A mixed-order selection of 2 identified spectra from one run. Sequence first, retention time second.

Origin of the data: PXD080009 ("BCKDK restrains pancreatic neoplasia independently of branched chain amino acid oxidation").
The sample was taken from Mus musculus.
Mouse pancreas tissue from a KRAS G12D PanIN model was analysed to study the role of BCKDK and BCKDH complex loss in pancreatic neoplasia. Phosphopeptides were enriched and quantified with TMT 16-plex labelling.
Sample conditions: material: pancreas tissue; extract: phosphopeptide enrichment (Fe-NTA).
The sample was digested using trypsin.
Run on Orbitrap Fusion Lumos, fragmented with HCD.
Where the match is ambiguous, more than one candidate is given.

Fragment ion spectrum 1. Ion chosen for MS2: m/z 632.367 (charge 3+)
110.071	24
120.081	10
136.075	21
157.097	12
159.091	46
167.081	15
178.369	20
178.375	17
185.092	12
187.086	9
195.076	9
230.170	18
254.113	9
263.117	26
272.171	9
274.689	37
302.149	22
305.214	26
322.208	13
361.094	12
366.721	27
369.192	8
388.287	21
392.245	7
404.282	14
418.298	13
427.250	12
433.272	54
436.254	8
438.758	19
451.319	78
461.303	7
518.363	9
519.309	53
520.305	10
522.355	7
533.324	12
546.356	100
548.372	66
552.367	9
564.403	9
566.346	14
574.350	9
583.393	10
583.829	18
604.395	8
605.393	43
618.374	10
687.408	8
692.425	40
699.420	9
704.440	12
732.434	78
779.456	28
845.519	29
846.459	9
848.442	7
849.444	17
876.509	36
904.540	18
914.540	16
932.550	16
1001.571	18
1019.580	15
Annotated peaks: 451.319 is y(1) +K[+304.2071] | 548.372 is y(2) +P | 274.689 is y(2)++ | 605.393 is y(3) +G | 692.425 is y(4) +S | 779.456 is y(5) +S | 876.509 is y(6) +P | 438.758 is y(6)++ | 433.272 is b(1) +[+304.2071]-Q | 546.356 is b(2) +I | 732.434 is b(3) +W | 845.519 is b(4) +L | 932.550 is b(5) +S | 1019.580 is b(6) +S | 914.540 is b(5)-H2O | 1001.571 is b(6)-H2O | 518.363 is a(2) | 704.440 is a(3) | 157.097 is internal SP-CO | 167.081 is internal SP-H2O | 185.092 is internal SP | 159.091 is Imm-W | 305.214 is intact tag
Candidate: [+304.2071]-QIWLSSPSSGPK[+304.2071]
Certainty: high, 99%
Elution time: 100.6 minutes

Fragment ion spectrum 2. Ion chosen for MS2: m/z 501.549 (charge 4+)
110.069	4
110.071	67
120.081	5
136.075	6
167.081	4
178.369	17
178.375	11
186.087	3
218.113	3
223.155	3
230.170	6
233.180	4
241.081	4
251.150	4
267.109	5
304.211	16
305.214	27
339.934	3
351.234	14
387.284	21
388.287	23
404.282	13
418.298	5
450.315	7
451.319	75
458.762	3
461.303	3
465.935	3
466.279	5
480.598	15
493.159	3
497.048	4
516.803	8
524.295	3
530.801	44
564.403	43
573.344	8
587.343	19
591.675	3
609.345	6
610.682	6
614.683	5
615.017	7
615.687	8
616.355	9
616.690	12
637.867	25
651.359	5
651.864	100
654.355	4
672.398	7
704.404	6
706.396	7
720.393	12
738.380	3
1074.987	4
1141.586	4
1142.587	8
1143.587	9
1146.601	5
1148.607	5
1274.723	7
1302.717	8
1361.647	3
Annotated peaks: 451.319 is y(1) +K[+304.2071] | 564.403 is y(2) +L | 351.234 is y(3)++ +H | 404.282 is b(1) +[+304.2071]-V | 466.279 is b(5)++ | 530.801 is b(6)++ +E | 587.343 is b(7)++ +L | 1302.717 is b(8) +E | 651.864 is b(8)++ | 720.393 is b(9)++ +H | 480.598 is b(9)+++ | 672.398 is b(3)-NH3 | 1274.723 is a(8) | 497.048 is precursor-H2O++++ | 223.155 is internal HL-CO | 251.150 is internal HL | 267.109 is internal EH | 110.071 is Imm-H | 305.214 is intact tag
Candidate: [+304.2071]-VRELEELEHLK[+304.2071]
Certainty: high, 99%
Elution time: 114.9 minutes